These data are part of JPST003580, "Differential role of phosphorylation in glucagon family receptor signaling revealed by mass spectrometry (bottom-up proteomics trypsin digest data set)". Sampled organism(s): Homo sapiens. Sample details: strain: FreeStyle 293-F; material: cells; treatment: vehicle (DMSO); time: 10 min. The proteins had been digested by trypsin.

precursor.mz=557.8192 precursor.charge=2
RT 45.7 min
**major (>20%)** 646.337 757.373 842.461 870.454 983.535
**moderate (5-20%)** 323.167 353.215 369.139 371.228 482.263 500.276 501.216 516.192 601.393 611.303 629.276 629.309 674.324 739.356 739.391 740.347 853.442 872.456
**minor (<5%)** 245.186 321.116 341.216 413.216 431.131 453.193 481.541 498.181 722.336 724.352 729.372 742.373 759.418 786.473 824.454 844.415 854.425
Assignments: 870.45 = b7 | 757.37 = b6 | 842.46 = a7 | 983.54 = b8 | 629.31 = b5 | 740.35 = b6-17 | 500.28 = b4 | 371.23 = b3 | 501.22 = LEEE internal | 853.44 = b7-17 | 611.30 = b5-18 | 739.36 = b6-18 | 353.22 = b3-18 | 482.26 = b4-18 | 516.19 = EEEQ internal | 729.37 = a6 | 245.19 = y2
ID: KLEEEQIIL
How sure: 99%
PTMs: none | Formula: C50H87N11O17 | Calculated mass: 1113.6281 Da | Precursor error: -3.8 ppm | Matched intensity: 71% | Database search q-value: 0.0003 | Protein: Myosin-9 (MYH9, P35579) | Residues: 975-983 | Specificity: one end was not made by the enzyme